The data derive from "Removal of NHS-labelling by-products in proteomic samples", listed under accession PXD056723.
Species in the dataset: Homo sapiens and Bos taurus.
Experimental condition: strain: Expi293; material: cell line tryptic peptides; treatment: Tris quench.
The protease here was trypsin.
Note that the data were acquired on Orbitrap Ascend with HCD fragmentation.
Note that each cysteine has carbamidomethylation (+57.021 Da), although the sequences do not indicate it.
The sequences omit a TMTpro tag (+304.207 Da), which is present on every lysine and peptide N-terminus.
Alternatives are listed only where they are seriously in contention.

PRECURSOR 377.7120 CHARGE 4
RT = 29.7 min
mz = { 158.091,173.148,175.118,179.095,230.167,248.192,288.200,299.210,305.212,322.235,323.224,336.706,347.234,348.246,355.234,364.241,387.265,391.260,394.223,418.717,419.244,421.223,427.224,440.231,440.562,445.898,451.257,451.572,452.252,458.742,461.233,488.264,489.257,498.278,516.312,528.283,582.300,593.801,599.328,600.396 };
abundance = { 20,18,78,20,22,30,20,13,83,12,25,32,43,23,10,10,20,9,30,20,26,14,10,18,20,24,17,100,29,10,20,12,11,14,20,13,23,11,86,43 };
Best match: MREDREVLR, 0.99
Formula: C56[13C]7H111N19[15N]2O19S | Calculated monoisotopic mass: 1506.8261 Da | Intensity explained: 33% | Backbone bonds with an ion: 7 of 8 | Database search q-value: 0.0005 | Precursor neutral mass: 1506.819 Da | Order not fixed by the main ion series: M1-R2
Identified fragments: 175.118 [y1], 288.200 [y2], 387.265 [y3], 516.312 [y4], 336.706 [y5^2], 394.223 [y6^2], 458.742 [y7^2], 418.717 [b4^2], 158.091 [y1-NH3], 528.283 [y8-NH3^2], 305.212 [cleaved tag]